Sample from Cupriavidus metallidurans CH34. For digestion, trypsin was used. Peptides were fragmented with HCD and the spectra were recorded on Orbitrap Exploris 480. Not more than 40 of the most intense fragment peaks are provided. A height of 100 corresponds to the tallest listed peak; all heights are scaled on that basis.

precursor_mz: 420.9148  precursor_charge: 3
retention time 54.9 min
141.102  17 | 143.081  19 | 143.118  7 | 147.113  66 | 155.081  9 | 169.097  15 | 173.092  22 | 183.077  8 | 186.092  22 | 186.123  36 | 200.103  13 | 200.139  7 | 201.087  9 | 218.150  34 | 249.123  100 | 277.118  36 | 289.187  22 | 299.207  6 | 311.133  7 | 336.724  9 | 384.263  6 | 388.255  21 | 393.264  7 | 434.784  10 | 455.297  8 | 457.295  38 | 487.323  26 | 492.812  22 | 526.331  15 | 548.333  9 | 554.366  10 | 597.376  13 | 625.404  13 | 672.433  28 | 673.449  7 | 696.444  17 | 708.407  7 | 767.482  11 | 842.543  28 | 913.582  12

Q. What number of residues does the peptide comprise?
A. Residues: 12.

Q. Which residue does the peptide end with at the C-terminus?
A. K (lysine).

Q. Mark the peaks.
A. {"147.113": "y1", "218.150": "y2", "289.187": "y3", "388.255": "y4", "487.323": "y5", "672.433": "y6", "336.724": "y6^2", "393.264": "y7^2", "842.543": "y8", "913.582": "y9", "457.295": "y9^2", "492.812": "y10^2", "277.118": "b2", "200.139": "y2-H2O", "548.333": "y11-H2O^2", "249.123": "a2", "143.081": "int(AA)", "173.092": "int(EA-CO)", "183.077": "int(EA-H2O)", "200.103": "int(AAG)", "201.087": "int(EA)", "299.207": "int(LK[Carbamidomethyl])", "384.263": "int(K[Carbamidomethyl]VV)", "455.297": "int(GLK[Carbamidomethyl]V)"}

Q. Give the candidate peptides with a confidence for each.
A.
1. FEAAGLK[Carbamidomethyl]VVAAK - 90%

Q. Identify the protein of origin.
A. Nucleoside diphosphate kinase (ndk, Q1LLI7), residues 27 to 38.

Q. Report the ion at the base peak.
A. The peak at m/z 249.123 is a2: the first 2 residues (FE), charge 1+, minus CO.

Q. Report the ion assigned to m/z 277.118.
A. What appears at m/z 277.118 is b2, namely the first 2 residues (FE), charge 1+.

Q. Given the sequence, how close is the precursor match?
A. theoretical_mz=420.9152; error=-1.0 ppm.